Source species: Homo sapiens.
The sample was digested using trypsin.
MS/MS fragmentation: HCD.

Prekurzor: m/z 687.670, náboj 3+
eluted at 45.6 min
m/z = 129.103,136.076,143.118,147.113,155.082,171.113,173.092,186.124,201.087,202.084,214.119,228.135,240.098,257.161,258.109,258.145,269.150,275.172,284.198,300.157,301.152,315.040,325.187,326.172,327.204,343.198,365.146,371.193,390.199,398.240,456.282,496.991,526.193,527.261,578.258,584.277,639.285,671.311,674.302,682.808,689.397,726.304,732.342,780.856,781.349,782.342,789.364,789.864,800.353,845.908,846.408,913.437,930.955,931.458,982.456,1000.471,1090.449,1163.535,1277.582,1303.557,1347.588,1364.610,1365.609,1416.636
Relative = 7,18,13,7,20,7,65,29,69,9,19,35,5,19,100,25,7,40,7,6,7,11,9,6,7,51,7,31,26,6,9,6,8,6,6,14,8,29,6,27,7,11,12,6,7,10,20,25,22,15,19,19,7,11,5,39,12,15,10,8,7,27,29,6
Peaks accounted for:
b3: 258.11
b2: 201.09
a2: 173.09
a4: 343.20
y2: 275.17
y9: 1000.47
int IN: 228.14
b4: 371.19
y12 13C: 1365.61
y6: 671.31
int NV-CO: 186.12
y12: 1364.61
y12²⁺: 682.81
y3: 390.20
y2-NH3: 258.15
y14²⁺ 13C: 789.86
y7: 800.35
y14²⁺: 789.36
y2-H2O: 257.16
y15²⁺ 13C: 846.41
y8: 913.44
int NV: 214.12
Y immonium: 136.08
y10: 1163.54
y15²⁺: 845.91
y5: 584.28
int GL-CO: 143.12
y13²⁺: 732.34
y17²⁺ 13C: 931.46
y11: 1277.58
y7-H2O: 782.34
int SN: 202.08
y1: 147.11
y1-H2O: 129.10
y12-NH3: 1347.59
int NVS: 301.15
y17²⁺: 930.96
int GLI: 284.20
int GL: 171.11
int INV: 327.20
int SNY: 365.15
int EGL: 300.16
y14-NH3²⁺: 780.86
y4: 527.26
int GLIN: 398.24
b3-H2O: 240.10
y9-H2O: 982.46
Proposed peptide: AEGLINVSNYSLESGHDQK - 99%
Modifications: none
Molecular formula: C87H137N25O33
Monoisotopic mass: 2059.9811 Da
Explained intensity: 87%
Bonds covered: 17 of 18
Protein match: Connector enhancer of kinase suppressor of ras 1 (CNKSR1, Q969H4)
Species: Homo sapiens
Residues the ladder does not order: A1-E2